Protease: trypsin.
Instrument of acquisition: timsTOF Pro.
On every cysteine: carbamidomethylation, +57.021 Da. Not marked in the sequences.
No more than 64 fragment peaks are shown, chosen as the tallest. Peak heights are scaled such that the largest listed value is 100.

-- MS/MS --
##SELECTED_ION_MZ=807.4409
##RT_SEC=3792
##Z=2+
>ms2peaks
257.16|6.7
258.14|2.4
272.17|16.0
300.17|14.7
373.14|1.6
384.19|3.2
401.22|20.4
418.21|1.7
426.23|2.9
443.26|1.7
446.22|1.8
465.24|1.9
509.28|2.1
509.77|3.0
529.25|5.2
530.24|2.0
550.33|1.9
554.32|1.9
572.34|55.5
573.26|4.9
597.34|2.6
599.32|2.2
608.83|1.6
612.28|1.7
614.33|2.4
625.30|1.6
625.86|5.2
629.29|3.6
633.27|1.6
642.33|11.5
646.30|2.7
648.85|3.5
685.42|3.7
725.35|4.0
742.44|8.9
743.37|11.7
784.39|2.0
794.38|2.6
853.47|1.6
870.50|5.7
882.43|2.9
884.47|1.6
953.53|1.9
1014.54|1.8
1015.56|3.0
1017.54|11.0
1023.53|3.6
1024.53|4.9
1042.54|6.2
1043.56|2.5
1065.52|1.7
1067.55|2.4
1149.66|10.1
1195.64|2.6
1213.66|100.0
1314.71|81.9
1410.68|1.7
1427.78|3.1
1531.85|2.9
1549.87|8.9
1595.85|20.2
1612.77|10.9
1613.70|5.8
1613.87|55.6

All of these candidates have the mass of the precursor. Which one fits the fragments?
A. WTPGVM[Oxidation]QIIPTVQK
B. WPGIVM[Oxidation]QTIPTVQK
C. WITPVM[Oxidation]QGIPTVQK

Option C. Number of matched b and y ions: 4 for A, 4 for B and 13 for C.

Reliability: very strong
Identified fragments: 572.34 (y5), 685.42 (y6), 742.44 (y7), 870.50 (y8), 1017.54 (y9), 509.28 (y9 2+), 1213.66 (y11), 1314.71 (y12), 1427.78 (y13), 300.17 (b2), 401.22 (b3), 597.34 (b5), 1042.54 (b9), 257.16 (y2-H2O), 258.14 (y2-NH3), 853.47 (y8-NH3), 953.53 (y9-CH4SO), 1149.66 (y11-CH4SO), 1195.64 (y11-H2O), 648.85 (y12-H2O 2+), 1024.53 (b9-H2O), 272.17 (a2), 1014.54 (a9), 1613.87 (parent), 426.23 (internal PTVQ), 529.25 (internal PVM[Oxidation]QG), 642.33 (internal PVM[Oxidation]QGI)
Likely co-fragmented peptide: SDSTIEVHVAEELGQ, charge 2, m/z 807.39; its peaks: 633.27 (b6), 646.30 (y6), 882.43 (y8), 1410.68 (b13)